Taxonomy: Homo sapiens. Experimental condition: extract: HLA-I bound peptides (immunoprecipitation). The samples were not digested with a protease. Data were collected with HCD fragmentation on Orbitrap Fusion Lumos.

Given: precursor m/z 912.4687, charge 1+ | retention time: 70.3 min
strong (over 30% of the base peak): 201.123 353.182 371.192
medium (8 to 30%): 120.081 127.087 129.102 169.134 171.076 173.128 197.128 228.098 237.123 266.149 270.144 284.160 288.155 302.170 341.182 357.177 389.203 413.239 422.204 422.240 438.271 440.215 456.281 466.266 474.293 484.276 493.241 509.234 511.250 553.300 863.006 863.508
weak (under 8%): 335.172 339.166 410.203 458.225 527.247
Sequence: SLSTISSAF
Confidence: 0.99
Error: +1.5 ppm; Bond coverage: 4 of 8; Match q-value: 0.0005; Organism: Homo sapiens; Observed mass: 911.461 Da; Residues the ladder does not order: S1-L2, I5-S7, A8-F9
Interpreted peaks:
- 120.081: Imm-F
- 173.128: a2
- 201.123: b2
- 237.123: y2
- 284.160: internal LST-H2O
- 288.155: b3
- 302.170: internal LST
- 371.192: b4-H2O
- 389.203: b4
- 484.276: b5-H2O